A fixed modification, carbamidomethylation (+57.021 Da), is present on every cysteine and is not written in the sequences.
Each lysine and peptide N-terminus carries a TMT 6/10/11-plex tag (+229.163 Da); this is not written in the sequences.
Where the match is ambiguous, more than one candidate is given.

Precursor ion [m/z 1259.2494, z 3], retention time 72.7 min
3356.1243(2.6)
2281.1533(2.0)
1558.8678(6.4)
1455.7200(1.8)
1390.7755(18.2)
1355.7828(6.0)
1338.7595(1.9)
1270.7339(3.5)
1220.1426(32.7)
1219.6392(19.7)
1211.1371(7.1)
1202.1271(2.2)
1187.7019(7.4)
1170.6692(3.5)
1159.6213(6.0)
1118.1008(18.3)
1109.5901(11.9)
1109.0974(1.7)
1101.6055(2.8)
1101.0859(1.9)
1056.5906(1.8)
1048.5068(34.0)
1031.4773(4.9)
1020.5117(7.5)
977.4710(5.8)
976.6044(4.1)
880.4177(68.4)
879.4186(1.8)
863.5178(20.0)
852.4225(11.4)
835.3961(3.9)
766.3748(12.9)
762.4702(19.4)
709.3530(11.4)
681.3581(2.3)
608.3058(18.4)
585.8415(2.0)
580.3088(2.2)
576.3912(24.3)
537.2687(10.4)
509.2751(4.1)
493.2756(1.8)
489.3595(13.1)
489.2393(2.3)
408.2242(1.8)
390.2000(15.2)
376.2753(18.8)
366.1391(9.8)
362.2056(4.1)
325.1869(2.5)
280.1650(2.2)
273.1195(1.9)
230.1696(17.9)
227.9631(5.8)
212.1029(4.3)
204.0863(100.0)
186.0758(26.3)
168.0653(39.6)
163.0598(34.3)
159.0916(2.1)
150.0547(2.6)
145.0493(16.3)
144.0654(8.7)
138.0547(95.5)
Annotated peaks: HexNAc at 204.0863, HexNAc fragment at 138.0547, b6+ at 880.4177, HexNAc-2H2O at 168.0653, b8+ at 1048.5068, Y1++ 13C at 1220.1426, HexNAc-H2O at 186.0758, y3+ at 576.3912, y5+ at 863.5178, Y1++ at 1219.6392, y4+ at 762.4702, y1+ at 376.2753, b3+ at 608.3058, Y0++ at 1118.1008, whole tag at 230.1696, b1+ at 390.2000, y2+ at 489.3595, b5+ at 766.3748, a6+ at 852.4225, b4+ at 709.3530, b2+ at 537.2687, HexHexNAc at 366.1391, HexNAc fragment at 144.0654, a8+ at 1020.5117, y8+ at 1187.7019, y10+ at 1355.7828, b7+ at 977.4710, b8-NH3+ at 1031.4773, int. NP at 212.1029, a1+ at 362.2056, y6+ at 976.6044, a2+ at 509.2751, y8-NH3+ at 1170.6692, int. PNI at 325.1869, a4+ at 681.3581, a3+ at 580.3088, immonium W at 159.0916, y8-NH3++ at 585.8415, y10-NH3+ at 1338.7595, int. TGN at 273.1195, int. PAPNI at 493.2756, b12-H2O+ at 1455.7200
Sequence: CFATGNPAPN[+1540.5285]ITWSLK
P(correct): 90%
Modified residues: an N-glycan of composition HexNAc2Hex7 on N10
Formula: C154[13C]8H257N25[15N]2O72S
Calculated monoisotopic mass: 3774.7209 Da
Intensity explained: 84%
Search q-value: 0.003
Precursor neutral mass: 3774.726 Da

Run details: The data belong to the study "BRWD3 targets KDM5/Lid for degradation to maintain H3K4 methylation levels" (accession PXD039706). Sample: Drosophila melanogaster. Recorded for this sample: material: embryos; time: 18-24 h after egg laying; extract: anti-HA immunoprecipitation; mixed conditions: BRWD3-HA IP and Oregon-R control IP, 3 replicates each. The peptides come from proteins digested with trypsin. Fragmentation was carried out by HCD, with Orbitrap Fusion as the instrument.